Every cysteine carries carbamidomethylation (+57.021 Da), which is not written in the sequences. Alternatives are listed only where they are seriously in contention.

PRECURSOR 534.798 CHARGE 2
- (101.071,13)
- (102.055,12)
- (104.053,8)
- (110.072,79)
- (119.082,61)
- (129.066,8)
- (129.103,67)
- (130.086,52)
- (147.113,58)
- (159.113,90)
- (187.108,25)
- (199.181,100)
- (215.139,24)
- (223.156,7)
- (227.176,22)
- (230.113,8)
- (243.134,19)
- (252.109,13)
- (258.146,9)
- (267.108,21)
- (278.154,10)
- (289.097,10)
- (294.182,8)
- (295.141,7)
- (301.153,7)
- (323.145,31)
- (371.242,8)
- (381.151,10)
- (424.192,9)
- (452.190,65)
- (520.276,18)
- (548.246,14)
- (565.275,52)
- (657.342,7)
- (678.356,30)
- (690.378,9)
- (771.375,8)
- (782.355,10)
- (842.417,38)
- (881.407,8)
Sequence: LIANHEIMK
Probability: 0.99
Molecular formula: C47H81N13O13S
Calculated mass: 1067.5798 Da
Bond coverage: 7 of 8
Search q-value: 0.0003
From protein: Glycine reductase complex protein GrdC (grdC, S6A7X5)
Observed mass: 1067.581 Da
Marked peaks:
- (101.071,13) unknown
- (102.055,12) Imm-E
- (104.053,8) Imm-M
- (110.072,79) Imm-H
- (119.082,61) unknown
- (129.066,8) unknown
- (129.103,67) y1-H2O
- (130.086,52) y1-NH3
- (147.113,58) y1
- (159.113,90) unknown
- (187.108,25) unknown
- (199.181,100) a2
- (215.139,24) internal EI-CO
- (223.156,7) unknown
- (227.176,22) b2
- (230.113,8) unknown
- (243.134,19) internal EI
- (252.109,13) internal NH
- (258.146,9) unknown
- (267.108,21) internal HE
- (278.154,10) y2
- (289.097,10) unknown
- (294.182,8) unknown
- (295.141,7) unknown
- (301.153,7) unknown
- (323.145,31) internal ANH
- (371.242,8) unknown
- (381.151,10) internal NHE
- (424.192,9) unknown
- (452.190,65) internal ANHE
- (520.276,18) y4
- (548.246,14) unknown
- (565.275,52) unknown
- (657.342,7) y5
- (678.356,30) b6
- (690.378,9) unknown
- (771.375,8) y6
- (782.355,10) unknown
- (842.417,38) y7
- (881.407,8) unknown

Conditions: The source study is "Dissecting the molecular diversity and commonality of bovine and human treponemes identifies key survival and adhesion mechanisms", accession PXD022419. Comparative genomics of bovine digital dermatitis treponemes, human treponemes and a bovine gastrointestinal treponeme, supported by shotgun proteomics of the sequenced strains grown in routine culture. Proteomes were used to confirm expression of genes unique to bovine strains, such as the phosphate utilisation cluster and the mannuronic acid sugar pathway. Conditions of this sample: organism: Treponema pedis; material: cell pellet. The proteins underwent trypsin digestion. What were the spectra measured on? Q Exactive.